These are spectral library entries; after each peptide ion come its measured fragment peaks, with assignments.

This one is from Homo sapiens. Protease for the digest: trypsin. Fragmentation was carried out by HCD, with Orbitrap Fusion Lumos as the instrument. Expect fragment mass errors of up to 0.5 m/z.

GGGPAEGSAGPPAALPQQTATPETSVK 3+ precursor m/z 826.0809
198.22 11
226.23 62
227.21 10
243.17 12
266.13 14
333.27 9 y3
337.28 13
340.22 17 b5
354.25 41
355.27 11
394.25 13
434.32 17 y4
437.26 13
450.37 15
451.25 14
455.30 14
468.41 26
469.25 20
504.28 9
507.33 13
508.32 14 b7-H2O
526.34 11 b7
538.32 10
586.65 11
609.46 13
627.38 12
635.27 47
636.23 11
644.07 88 y12(2+) or b16(2+)
645.02 11
660.44 73 y6
661.44 23 y6 isotope
666.38 11 b9-H2O
684.37 10 b9
700.54 9 y13(2+)
723.34 15 b10-H2O
741.38 15 b10
761.49 40 y7
762.45 12 y7 isotope
832.51 35 y8
833.47 17 y8 isotope
868.75 17 y17(2+)
933.60 52 y9
934.56 23 y9 isotope
1006.55 20 b13
1043.64 13 y10-H2O
1044.62 31 y10-NH3
1045.62 13 y10-NH3 isotope
1059.60 18 b14-H2O
1061.58 55 y10
1062.62 25 y10 isotope
1077.58 48 b14
1078.57 27 b14 isotope
1079.52 10
1172.66 37
1173.66 22
1189.69 13 y11
1190.65 75 b15
1191.65 38 b15 isotope
1268.73 17 y12-H2O
1269.74 17
1286.72 100 y12
1287.73 63
1288.66 10
Certainty: very strong, 99%

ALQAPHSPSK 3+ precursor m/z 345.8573
101.17 11
110.13 24 imm(H)
129.18 44 y1-H2O
130.12 22
131.07 11
136.11 20
141.10 6
143.07 8
147.14 24 y1
154.11 13
155.09 25
157.08 100 a2
158.11 6
172.12 21
175.10 6
181.08 5
182.14 15
183.13 10
185.17 16 b2
187.13 9
193.09 6
197.19 7
199.11 7
200.18 9
207.19 17
216.28 6
225.16 12
226.25 6
234.22 14 y2
235.15 41
236.09 6
242.25 12
253.10 5
272.24 5
278.30 13 y5(2+)
304.19 6
313.19 10 b3
317.91 6
321.20 6
322.15 15
326.81 24 y6(2+)
328.05 7
331.24 34 y3
332.19 5
356.24 8 a4
389.21 10
400.26 17 y4-H2O
408.51 6
409.33 5
417.32 25
418.18 47 y4
419.13 8 y4 isotope
476.24 7
488.26 6
503.41 6
504.33 12
506.30 8
537.33 9 y5-H2O
555.25 15 y5
634.37 9 y6-H2O
652.34 37 y6
653.34 8 y6 isotope
688.36 6 b7-NH3
723.39 6 y7
Certainty: very strong, 99%

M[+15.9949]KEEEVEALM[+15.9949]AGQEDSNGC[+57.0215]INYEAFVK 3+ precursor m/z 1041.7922
201.16 30
219.15 32
228.22 36 y2-H2O
241.10 34
244.15 27
246.19 66 y2
260.15 59
276.13 42 b2
375.28 91 y3-H2O
393.23 77 y3
405.22 40 b3
464.26 79 y4
469.16 37
474.30 49
481.67 40 b8(2+)
488.24 52
501.29 42
568.29 46
593.36 50 y5
621.42 39
625.28 38
663.33 27 b5
756.35 62 y6
762.31 45 b6
763.35 30
782.41 56
841.43 36
870.48 100 y7
871.49 58 y7 isotope
872.51 27
891.41 48 b7
895.36 35
928.50 27
934.39 36
952.14 32
962.48 90 b8 or b17(2+)
963.42 36
983.61 67 y8
984.64 31 y8 isotope
993.58 30
1011.62 30
1020.61 45
1023.64 43
1024.57 28
1033.09 67
1075.61 62 b9
1143.61 46 y9
1200.65 97 y10
1201.65 68 y10 isotope
1222.54 29 b10
1250.64 27
1314.73 63 y11
1347.66 40
1364.72 32
1365.86 29
1401.71 75 y12
1402.69 36 y12 isotope
1439.55 29 b25(2+)
1447.93 36
1448.68 32
1516.71 66 y13
1517.66 40 y13 isotope
1645.59 46
1646.74 36
Certainty: very strong, 99%